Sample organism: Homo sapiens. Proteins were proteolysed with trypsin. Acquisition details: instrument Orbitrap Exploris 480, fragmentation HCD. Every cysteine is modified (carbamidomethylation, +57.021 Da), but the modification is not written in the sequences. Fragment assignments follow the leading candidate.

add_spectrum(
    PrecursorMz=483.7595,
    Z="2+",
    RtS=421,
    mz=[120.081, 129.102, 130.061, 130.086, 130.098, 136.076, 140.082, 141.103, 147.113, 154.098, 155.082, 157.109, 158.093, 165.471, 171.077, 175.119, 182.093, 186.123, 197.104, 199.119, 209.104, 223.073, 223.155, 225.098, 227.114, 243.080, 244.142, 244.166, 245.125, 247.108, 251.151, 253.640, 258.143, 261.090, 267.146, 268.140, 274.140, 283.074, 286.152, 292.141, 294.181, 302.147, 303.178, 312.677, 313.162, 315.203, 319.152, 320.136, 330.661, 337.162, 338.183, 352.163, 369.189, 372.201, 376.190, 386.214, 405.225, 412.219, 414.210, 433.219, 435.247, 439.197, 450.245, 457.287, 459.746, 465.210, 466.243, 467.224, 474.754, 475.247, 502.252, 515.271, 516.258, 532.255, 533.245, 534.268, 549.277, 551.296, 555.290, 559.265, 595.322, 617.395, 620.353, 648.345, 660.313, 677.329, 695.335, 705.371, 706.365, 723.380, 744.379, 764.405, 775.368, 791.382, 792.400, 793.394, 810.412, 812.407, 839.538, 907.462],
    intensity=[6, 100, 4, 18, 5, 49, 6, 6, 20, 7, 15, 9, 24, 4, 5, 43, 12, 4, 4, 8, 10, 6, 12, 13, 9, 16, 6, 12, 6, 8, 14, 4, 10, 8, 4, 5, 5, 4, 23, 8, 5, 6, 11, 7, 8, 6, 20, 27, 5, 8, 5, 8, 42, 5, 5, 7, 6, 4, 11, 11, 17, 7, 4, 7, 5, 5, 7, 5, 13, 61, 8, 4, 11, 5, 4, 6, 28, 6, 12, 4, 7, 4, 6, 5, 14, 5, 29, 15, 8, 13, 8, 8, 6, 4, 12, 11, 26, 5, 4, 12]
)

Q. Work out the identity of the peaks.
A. 175.119 (y_1 +R); 595.322 (y_5); 723.380 (y_6 +Q); 810.412 (y_7 +S); 244.142 (b_2 +RS); 372.201 (b_3 +Q); 648.345 (b_5 +IY); 705.371 (b_6 +G); 792.400 (b_7 +S); 157.109 (y_1-H2O); 158.093 (y_1-NH3); 245.125 (y_2-NH3); 302.147 (y_3-NH3); 465.210 (y_4-NH3); 793.394 (y_7-NH3); 227.114 (b_2-NH3); 775.368 (b_7-NH3); 620.353 (a_5); 764.405 (a_7); 474.754 (parent-H2O 2+); 475.247 (parent-NH3 2+); 136.076 (imm. Y)

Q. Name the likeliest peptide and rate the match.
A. RSQIYGSR - 99%